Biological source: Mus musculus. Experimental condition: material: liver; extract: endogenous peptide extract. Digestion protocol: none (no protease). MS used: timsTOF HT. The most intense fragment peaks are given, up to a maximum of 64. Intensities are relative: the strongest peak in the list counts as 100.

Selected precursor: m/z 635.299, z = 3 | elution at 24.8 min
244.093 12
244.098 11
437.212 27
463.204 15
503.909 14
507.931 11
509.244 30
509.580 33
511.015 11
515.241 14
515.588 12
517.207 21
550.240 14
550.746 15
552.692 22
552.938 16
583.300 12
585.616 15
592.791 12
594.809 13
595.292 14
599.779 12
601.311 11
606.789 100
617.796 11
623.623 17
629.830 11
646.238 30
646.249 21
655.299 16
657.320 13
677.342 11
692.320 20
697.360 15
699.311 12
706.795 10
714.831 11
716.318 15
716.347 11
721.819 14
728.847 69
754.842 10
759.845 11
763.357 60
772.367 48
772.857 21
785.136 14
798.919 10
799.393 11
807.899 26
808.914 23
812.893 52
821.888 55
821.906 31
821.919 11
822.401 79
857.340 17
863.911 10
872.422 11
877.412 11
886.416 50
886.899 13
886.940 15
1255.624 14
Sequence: SHYEEGPGKNLPFSVEN
Conf.: 0.99
Calculated mass: 1902.8748 Da
Bond coverage: 11 of 16
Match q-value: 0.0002
From protein: Cytochrome c oxidase subunit 7C, mitochondrial (Cox7c, P17665)
Taxon: Mus musculus
Labelled peaks: 692.32 y(6), 601.31 y(11)++, 629.83 y(12)++, 517.21 b(4), 646.25 b(5), 857.34 b(8), 550.24 b(10)++, 606.79 b(11)++, 655.30 b(12)++, 728.85 b(13)++, 772.37 b(14)++, 821.89 b(15)++, 886.42 b(16)++, 244.09 y(2)-H2O, 592.79 y(11)-NH3++, 763.36 b(14)-H2O++, 812.89 b(15)-H2O++, 877.41 b(16)-H2O++, 550.75 b(10)++ iso1